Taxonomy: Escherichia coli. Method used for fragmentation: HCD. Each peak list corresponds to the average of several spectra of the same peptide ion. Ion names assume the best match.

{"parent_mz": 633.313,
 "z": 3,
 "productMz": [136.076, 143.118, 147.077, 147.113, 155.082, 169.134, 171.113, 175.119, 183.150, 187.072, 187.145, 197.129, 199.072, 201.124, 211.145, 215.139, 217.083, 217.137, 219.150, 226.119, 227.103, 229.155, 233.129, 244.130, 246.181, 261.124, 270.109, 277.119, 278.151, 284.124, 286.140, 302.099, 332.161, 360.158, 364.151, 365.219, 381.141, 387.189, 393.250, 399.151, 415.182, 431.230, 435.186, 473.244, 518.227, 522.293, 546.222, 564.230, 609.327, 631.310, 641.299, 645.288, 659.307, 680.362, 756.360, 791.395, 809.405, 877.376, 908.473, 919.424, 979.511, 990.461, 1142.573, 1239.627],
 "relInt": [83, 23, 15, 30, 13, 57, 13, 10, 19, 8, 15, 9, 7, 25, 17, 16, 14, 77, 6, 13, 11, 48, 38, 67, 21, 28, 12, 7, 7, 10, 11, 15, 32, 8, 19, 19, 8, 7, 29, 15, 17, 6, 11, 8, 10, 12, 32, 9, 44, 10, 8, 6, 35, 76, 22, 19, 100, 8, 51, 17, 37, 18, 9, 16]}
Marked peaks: 136.076 is imm. Y | 143.118 is internal AV-CO | 147.113 is y1+ | 171.113 is internal AV | 187.072 is internal GE | 197.129 is y3++ | 199.072 is internal SE-H2O | 217.083 is internal SE | 217.137 is a2+ | 227.103 is internal EP | 229.155 is y2-NH3+ | 233.129 is internal PY-CO | 246.181 is y2+ | 261.124 is internal PY | 277.119 is internal EF | 284.124 is internal GEP | 286.140 is internal LDG | 302.099 is internal DGE | 332.161 is internal PYA | 360.158 is internal MLD | 364.151 is internal SEF | 387.189 is internal VEAS | 393.250 is y3+ | 399.151 is internal DGEP | 415.182 is internal LDGE | 431.230 is internal PYAV | 435.186 is internal ASEF | 473.244 is b4+ | 522.293 is y4+ | 609.327 is y5+ | 631.310 is a6+ | 641.299 is b6-H2O+ | 659.307 is b6+ | 680.362 is y6+ | 756.360 is b7+ | 791.395 is y7-H2O+ | 809.405 is y7+ | 908.473 is y8+ | 919.424 is b8+ | 979.511 is y9+ | 990.461 is b9+ | 1142.573 is y10+ | 1239.627 is y11+
Call: IMLDGEPYAVEASEFVK
Certainty: near certain
Modifications: none
Calculated monoisotopic mass: 1896.9179 Da
Intensity explained: 74%
Bond coverage: 12 of 16
Protein: Elongation factor P (efp, P0A6N4)
Organism: Escherichia coli